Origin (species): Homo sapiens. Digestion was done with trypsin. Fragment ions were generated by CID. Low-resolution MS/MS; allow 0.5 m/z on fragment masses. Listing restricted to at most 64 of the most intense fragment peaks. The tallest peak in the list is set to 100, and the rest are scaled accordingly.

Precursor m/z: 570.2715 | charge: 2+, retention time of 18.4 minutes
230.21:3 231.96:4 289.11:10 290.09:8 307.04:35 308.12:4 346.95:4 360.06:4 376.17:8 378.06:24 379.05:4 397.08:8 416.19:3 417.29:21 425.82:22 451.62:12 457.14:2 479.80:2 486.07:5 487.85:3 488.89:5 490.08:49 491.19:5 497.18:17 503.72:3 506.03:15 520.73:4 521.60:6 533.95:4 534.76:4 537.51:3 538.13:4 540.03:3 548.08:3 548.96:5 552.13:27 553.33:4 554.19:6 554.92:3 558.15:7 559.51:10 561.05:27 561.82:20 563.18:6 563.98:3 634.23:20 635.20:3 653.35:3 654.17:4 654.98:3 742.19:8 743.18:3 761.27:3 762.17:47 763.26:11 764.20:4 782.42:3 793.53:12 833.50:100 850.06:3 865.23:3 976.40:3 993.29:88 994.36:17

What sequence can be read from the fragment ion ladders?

Precursor m/z 570.2715 at 2+ works out to 1138.528 Da neutral mass.

Here is the y series, read from the C-terminus and starting from water plus a proton (19.018):
y2 307.04: +288.02 = a gap consistent with C(+57.02) + Q
y3 378.06: +71.02 = A
y4 506.03: +127.97 = Q
Gap from the last y ion to MH+: 633.51 = a stretch of undetermined residues

Reading from the N-terminal end, the b series starts at a proton (1.007):
b ion 416.19: +415.18 = a gap consistent with W, or A + D, or E + G, or S + V, after taking off the terminal +229.16
b ion 563.18: +146.99 = F
b ion 634.23: +71.05 = A
b ion 762.17: +127.94 = Q
b ion 833.50: +71.33 = A
b ion 993.29: +159.79 = C(+57.02)
(MH+ - H2O) less the final b ion: 128.24 = Q

Putting the steps together: {415.18}FAQAC[+57.0215]Q. This is not a full sequence.

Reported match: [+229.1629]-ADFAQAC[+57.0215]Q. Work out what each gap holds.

Gap 415.18 -> [+229.1629]-AD (415.227)
Its calculated mass is 1138.528 Da, and the precursor gives 1138.528.

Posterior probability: 0.99
Annotation: [(289.11, "y2-H2O"), (307.04, "y2"), (360.06, "y3-H2O"), (378.06, "y3"), (379.05, "y3 13C"), (416.19, "b2"), (506.03, "y4"), (561.05, "parent-H2O++"), (563.18, "b3"), (634.23, "b4"), (635.20, "b4 13C"), (762.17, "b5"), (763.26, "b5 13C"), (833.50, "b6"), (976.40, "b7-NH3"), (993.29, "b7"), (994.36, "b7 13C")]